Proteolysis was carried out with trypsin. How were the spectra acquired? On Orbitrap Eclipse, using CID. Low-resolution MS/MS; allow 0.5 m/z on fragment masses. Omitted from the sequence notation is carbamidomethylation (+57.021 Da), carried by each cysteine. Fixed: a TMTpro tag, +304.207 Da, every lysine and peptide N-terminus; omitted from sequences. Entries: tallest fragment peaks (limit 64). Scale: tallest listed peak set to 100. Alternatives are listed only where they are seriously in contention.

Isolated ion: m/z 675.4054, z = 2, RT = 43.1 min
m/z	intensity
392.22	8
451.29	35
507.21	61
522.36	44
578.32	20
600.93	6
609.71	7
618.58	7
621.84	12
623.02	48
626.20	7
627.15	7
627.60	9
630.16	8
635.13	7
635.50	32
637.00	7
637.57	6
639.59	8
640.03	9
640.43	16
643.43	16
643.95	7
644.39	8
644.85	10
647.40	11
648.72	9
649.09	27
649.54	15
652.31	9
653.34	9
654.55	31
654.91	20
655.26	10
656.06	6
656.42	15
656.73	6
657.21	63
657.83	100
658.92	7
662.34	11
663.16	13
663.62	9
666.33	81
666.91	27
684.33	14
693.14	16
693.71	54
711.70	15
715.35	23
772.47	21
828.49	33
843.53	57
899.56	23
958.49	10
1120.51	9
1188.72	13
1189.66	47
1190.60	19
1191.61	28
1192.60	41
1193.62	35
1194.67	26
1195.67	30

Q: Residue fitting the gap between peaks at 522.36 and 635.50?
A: The separation is 113.14, consistent with leucine or isoleucine (L/I) at residue mass 113.08.

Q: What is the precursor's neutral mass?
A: The m/z less the proton mass (1.00728), all multiplied by 2, is 1348.796 Da.

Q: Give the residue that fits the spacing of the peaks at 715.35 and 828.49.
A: That is a gap of 113.14, so it matches leucine or isoleucine (L/I) (residue mass 113.08).

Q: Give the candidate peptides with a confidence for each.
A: SDAHLAK
Estimated probability: 0.99
Also possible: none found

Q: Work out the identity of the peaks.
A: 392.22 -> b1; 451.29 -> y1; 507.21 -> b2; 522.36 -> y2; 578.32 -> b3; 635.50 -> y3; 666.33 -> precursor-H2O²⁺; 715.35 -> b4; 772.47 -> y4; 828.49 -> b5; 843.53 -> y5; 899.56 -> b6; 958.49 -> y6

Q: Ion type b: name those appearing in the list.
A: b1, b2, b3, b4, b5 and b6.

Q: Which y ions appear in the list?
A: y1, y2, y3, y4, y5 and y6.